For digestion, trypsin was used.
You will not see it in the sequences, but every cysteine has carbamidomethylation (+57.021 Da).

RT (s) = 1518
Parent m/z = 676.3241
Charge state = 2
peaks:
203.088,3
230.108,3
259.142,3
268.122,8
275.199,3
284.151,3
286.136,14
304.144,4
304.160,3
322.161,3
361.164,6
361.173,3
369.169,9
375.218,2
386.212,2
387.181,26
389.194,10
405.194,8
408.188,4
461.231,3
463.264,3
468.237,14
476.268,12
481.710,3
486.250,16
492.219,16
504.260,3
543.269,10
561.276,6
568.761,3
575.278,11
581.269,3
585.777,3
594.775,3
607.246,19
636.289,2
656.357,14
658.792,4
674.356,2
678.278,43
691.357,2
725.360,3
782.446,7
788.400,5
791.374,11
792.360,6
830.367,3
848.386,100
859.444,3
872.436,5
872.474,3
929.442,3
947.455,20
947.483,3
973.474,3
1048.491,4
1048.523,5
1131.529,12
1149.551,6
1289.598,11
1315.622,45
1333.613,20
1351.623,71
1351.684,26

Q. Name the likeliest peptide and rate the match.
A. TTTTVGLADGMQ[Deamidated]R
Reliability: 99%

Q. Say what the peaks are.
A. 286.14 is b(3)-18 | 304.14 is b(3) | 304.16 is y(2) | 387.18 is b(4)-18 | 405.19 is b(4) | 476.27 is a(5) | 486.25 is b(5)-18 | 492.22 is y(4) | 504.26 is b(5) | 543.27 is b(6)-18 | 575.28 is y(11)^2 | 607.25 is y(5) | 656.36 is b(7)-18 | 678.28 is y(6) | 791.37 is y(7) | 830.37 is y(8)-18 | 848.39 is y(8) | 929.44 is y(9)-18 | 947.46 is y(9) | 1048.49 is b(11) | 1131.53 is y(11)-18 | 1149.55 is y(11)